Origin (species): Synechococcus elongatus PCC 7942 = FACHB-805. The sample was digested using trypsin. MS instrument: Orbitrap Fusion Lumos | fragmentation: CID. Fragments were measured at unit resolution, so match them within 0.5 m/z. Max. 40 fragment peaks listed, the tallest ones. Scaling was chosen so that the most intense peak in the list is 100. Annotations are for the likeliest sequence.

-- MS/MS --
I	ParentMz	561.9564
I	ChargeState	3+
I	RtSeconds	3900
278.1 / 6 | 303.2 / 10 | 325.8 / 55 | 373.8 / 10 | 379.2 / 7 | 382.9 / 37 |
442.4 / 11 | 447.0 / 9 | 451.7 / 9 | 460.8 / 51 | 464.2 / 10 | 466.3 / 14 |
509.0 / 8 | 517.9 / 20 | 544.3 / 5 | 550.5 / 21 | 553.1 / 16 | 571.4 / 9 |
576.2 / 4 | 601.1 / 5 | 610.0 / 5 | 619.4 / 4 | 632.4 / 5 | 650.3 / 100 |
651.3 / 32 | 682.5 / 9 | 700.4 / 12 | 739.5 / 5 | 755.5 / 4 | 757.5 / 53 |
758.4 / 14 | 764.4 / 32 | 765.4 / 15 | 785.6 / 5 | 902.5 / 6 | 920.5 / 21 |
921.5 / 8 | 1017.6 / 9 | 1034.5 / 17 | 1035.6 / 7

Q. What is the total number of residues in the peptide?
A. Length: 13 residues.

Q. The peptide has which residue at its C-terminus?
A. Arginine [R].

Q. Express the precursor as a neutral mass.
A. 1682.847 Da, calculated as (m/z − 1.00728) × 3.

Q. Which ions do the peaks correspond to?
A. 303.2: y3+; 466.3: y4+; 650.3: y6+; 325.8: y6++; 764.4: y7+; 382.9: y7++; 464.2: y8++; 442.4: b2+; 571.4: b3+; 700.4: b4+; 757.5: b5+; 920.5: b6+; 460.8: b6++; 1034.5: b7+; 517.9: b7++; 610.0: b9++; 755.5: b12++; 632.4: y6-H2O+; 373.8: y7-H2O++; 739.5: b5-H2O+; 902.5: b6-H2O+; 451.7: b6-H2O++; 509.0: b7-H2O++; 682.5: b4-H2O+ or b10-H2O++; 651.3: y6+ 13C; 758.4: b5+ 13C; 765.4: y7+ 13C; 921.5: b6+ 13C; 1035.6: b7+ 13C

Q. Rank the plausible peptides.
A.
  [+229.1629]-LVEEGYNPSYGAR	0.99